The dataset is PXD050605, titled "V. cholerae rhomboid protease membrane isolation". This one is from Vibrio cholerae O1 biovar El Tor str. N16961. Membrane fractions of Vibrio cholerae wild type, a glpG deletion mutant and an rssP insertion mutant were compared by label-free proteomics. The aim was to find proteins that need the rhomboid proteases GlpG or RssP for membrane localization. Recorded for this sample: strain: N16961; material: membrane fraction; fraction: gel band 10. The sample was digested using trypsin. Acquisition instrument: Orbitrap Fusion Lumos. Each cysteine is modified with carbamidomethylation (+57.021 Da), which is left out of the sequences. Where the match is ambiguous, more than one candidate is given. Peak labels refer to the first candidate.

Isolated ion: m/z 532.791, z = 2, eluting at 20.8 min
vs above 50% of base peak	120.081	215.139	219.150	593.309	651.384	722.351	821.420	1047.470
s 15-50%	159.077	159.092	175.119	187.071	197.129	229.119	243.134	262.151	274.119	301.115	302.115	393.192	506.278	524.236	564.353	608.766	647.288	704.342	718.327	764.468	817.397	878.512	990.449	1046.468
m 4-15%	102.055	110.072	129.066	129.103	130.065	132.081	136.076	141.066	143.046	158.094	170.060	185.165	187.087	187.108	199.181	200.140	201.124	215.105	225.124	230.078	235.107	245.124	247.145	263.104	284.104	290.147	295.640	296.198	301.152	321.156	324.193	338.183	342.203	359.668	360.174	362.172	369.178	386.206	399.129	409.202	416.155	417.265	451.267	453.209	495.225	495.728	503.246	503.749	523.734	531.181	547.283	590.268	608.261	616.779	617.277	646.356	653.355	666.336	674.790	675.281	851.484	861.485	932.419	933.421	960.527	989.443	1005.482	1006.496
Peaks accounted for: 175.119 y1, 338.183 y2, 451.267 y3, 564.353 y4, 651.384 y5, 764.468 y6, 878.512 y7, 187.071 b2, 301.115 b3, 158.094 y1-17, 321.156 y2-17, 861.485 y7-17, 159.077 a2, 136.076 Y immonium
Match: DANISLIYR (near certain)
Calculated mass: 1063.5662 Da | Share of listed intensity explained: 18% | Bond coverage: 7 of 8 | Observed mass: 1063.567 Da
Likely co-fragmented peptide: VFDWGGDVAGHYDR (3+), giving 247.145 b2, 290.147 y2, 362.172 b3, 453.209 y3, 590.268 y4, 647.288 y5, 718.327 y6, 817.397 y7, 932.419 y8, 989.443 y9, 1046.468 y10